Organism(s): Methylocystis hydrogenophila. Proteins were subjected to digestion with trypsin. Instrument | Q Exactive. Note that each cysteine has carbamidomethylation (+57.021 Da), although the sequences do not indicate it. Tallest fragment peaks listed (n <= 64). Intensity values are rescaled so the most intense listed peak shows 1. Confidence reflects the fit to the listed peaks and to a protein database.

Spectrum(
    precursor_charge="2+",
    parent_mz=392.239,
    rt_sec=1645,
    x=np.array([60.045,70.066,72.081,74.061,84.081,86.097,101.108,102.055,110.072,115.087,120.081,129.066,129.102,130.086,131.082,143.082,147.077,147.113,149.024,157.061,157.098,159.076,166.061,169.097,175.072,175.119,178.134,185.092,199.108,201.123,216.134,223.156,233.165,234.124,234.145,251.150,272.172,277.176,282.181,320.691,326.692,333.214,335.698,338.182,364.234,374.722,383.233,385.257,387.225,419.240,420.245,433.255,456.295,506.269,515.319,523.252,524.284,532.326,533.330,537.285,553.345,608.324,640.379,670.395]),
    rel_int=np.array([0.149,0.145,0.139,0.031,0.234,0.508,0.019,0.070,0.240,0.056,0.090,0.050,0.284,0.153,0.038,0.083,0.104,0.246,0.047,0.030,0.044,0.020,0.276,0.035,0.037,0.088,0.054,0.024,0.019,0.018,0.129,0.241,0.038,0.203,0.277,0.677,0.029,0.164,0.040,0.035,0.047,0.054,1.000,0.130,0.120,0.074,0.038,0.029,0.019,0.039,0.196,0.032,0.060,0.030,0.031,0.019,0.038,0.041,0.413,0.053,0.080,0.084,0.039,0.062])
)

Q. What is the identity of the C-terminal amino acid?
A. It is lysine (K).

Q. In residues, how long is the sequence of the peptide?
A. The peptide is 7 residues long.

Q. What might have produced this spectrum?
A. LHLSVSK (very high)

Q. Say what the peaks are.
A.
y1: 147.113
y2: 234.145
y3: 333.214
y4: 420.245
y5: 533.330
y6++: 335.698
b2: 251.150
b3: 364.234
y1-H2O: 129.102
y1-NH3: 130.086
y2-H2O: 216.134
y5-H2O: 515.319
y6-H2O++: 326.692
b4-H2O: 433.255
b5-H2O: 532.326
a2: 223.156
precursor-H2O++: 383.233
internal-LS: 201.123
internal-HLS: 338.182
internal-LSVS: 387.225
immonium S: 60.045
immonium V: 72.081
immonium K-NH3: 84.081
immonium L/I: 86.097
immonium K: 101.108
immonium H: 110.072

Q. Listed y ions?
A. y1, y2, y3, y4, y5 and y6.

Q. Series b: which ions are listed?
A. b2 and b3.